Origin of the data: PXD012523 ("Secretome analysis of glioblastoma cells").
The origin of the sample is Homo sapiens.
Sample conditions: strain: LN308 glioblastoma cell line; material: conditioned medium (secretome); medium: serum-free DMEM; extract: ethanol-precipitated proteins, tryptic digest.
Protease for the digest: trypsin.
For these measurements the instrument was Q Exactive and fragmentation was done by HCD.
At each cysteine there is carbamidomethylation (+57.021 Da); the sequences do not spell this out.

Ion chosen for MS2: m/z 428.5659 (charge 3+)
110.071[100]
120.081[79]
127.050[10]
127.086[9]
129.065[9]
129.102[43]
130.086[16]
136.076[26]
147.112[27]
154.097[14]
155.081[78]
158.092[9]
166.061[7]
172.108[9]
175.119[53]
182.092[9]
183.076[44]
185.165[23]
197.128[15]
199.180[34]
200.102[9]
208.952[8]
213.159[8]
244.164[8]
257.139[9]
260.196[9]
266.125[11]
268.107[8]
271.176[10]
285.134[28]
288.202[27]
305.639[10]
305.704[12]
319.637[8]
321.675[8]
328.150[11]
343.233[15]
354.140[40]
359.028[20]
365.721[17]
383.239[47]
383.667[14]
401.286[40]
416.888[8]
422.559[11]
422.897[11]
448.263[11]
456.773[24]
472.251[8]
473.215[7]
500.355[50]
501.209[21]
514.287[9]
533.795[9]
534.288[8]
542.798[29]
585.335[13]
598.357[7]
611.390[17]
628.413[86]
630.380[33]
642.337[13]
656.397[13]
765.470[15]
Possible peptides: {"QAGDFHQVIIR": "high, 99%"}
Modified residues: none | Bonds covered: 9 of 10 | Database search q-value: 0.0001 | Source protein: Probable serine carboxypeptidase CPVL (CPVL, Q9H3G5) | Precursor neutral mass: 1282.676 Da
Ions assigned: imm(H) at 110.071, imm(F) at 120.081, int(AG) at 129.065, y1-NH3 at 158.092, a2 at 172.108, y1 at 175.119, b2-H2O at 182.092, b2-NH3 at 183.076, int(VI-CO) at 185.165, b2 at 200.102, int(VI) at 213.159, int(FH-CO) at 257.139, int(HQ) at 266.125, y2-NH3 at 271.176, int(FH) at 285.134, y2 at 288.202, b6-H2O^2+ at 319.637, b4-H2O at 354.140, y6^2+ at 383.239, b7-H2O^2+ at 383.667, y3 at 401.286, p-H2O^3+ at 422.559, p-H2O^3+ isotope at 422.897, y7-NH3^2+ at 448.263, y7^2+ at 456.773, y4 at 500.355, b5-H2O at 501.209, y8^2+ at 514.287, y9-H2O^2+ at 533.795, y9-NH3^2+ at 534.288, y9^2+ at 542.798, y5-NH3 at 611.390, y5 at 628.413, y6 at 765.470